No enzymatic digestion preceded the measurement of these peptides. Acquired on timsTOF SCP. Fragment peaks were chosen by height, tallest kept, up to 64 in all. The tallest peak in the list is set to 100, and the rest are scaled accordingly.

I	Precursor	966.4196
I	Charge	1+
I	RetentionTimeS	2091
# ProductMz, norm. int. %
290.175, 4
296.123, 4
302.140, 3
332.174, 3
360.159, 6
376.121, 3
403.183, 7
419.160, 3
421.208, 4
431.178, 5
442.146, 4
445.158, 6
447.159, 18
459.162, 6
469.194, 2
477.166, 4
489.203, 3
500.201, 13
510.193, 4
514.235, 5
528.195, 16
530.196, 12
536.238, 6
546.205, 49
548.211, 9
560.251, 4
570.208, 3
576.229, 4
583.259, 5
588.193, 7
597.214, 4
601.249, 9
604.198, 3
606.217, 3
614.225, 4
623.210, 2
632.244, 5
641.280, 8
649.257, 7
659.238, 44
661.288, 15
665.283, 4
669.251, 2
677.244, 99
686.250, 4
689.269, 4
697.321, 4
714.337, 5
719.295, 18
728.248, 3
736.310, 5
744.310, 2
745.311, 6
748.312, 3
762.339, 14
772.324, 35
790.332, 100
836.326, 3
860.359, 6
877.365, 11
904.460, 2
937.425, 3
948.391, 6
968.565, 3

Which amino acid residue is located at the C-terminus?
A, that is, alanine.

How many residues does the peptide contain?
Length: 9 residues.

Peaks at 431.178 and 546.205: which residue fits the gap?
The two peaks differ by 115.027; this matches aspartate (D), residue mass 115.027.

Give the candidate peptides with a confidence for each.
TEAEDMISA
Assignment confidence: 0.99

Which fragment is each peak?
- y3+, 290.18
- b3+, 302.14
- internal DMI, 360.16
- internal EDM, 376.12
- a4+, 403.18
- y4+, 421.21
- b4+, 431.18
- internal EAED, 445.16
- internal AEDM, 447.16
- internal EDMI, 489.20
- b5-H2O+, 528.20
- y5+, 536.24
- b5+, 546.21
- a6+, 649.26
- b6-H2O+, 659.24
- y6+, 665.28
- b6+, 677.24
- y7+, 736.31
- a7+, 762.34
- b7-H2O+, 772.32
- b7+, 790.33
- b8+, 877.37
- p-H2O+, 948.39